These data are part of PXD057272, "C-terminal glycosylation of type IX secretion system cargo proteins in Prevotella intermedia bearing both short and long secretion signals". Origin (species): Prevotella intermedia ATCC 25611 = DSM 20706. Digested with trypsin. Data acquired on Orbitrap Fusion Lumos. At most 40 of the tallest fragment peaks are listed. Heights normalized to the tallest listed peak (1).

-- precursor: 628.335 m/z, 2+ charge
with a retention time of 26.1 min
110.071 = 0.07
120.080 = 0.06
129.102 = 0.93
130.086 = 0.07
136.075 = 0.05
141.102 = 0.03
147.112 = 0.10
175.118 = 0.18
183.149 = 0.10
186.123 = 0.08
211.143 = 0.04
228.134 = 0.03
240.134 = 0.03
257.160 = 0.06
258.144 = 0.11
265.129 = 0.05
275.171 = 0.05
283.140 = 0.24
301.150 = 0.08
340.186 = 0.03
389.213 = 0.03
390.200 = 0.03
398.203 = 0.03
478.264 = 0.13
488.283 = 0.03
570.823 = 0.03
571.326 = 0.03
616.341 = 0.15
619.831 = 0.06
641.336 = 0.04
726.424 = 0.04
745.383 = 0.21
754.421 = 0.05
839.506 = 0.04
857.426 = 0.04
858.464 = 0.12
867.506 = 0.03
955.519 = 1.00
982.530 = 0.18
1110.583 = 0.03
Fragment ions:
175.118 y1 +R
389.213 y3 +VD
488.283 y4 +V
616.341 y6 +GA
745.383 y7 +E
858.464 y8 +I
955.519 y9 +P
478.264 y9²⁺
570.823 y11²⁺ +GK
301.150 b3 +N(deam)GK
398.203 b4 +P
283.140 b3-H2O
183.149 internal PI-CO
186.123 internal GK
211.143 internal PI
228.134 internal GAV
340.186 internal PIE
571.326 y11²⁺ M+1
Peptide: N(deam)GKPIEGAVVDR
Probability correct: 99%
PTMs: deamidation on N1 | Formula: C53H90N16O19 | Calculated monoisotopic mass: 1254.6568 Da | Intensity explained: 54% | Cleavages seen: 8 of 11 | Precursor neutral mass: 1254.655 Da | Stretches of unproven order: G2-K3, G7-A8, V10-D11